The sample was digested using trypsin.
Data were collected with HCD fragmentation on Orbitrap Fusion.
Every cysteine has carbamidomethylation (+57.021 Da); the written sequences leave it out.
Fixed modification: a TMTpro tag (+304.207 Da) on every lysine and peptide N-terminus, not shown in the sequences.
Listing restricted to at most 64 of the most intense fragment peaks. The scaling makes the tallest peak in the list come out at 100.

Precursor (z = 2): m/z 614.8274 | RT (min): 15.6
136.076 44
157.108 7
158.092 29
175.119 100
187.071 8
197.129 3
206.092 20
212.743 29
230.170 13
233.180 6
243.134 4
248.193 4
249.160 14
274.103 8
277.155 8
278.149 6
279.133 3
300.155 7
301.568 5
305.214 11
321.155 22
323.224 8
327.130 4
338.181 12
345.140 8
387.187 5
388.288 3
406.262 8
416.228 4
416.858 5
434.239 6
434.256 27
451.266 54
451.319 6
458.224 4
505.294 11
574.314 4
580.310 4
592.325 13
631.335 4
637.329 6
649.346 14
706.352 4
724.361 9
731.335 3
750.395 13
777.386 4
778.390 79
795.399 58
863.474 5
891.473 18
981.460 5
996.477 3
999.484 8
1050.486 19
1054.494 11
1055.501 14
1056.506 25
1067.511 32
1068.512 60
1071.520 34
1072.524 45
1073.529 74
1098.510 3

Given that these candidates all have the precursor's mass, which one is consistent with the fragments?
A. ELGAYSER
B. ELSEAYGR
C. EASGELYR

Candidate C, EASGELYR. Compare the matched b and y ions: 3 for A, 3 for B and 13 for C.

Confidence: near certain, 99%
Peaks accounted for: imm(Y) 136.076; y1-H2O 157.108; y1-NH3 158.092; y1 175.119; internal GE 187.071; internal EL 243.134; internal LY-CO 249.160; internal SGE 274.103; internal LY 277.155; internal GEL 300.155; intact tag 305.214; y2-NH3 321.155; y2 338.181; internal ASGE 345.140; internal SGEL 387.187; a1 406.262; y3-NH3 434.239; b1 434.256; y3 451.266; b2 505.294; b3-H2O 574.314; y4 580.310; b3 592.325; b4-H2O 631.335; y5 637.329; b4 649.346; y6-H2O 706.352; y6 724.361; a5 750.395; y7-H2O 777.386; b5 778.390; y7 795.399; a6 863.474; b6 891.473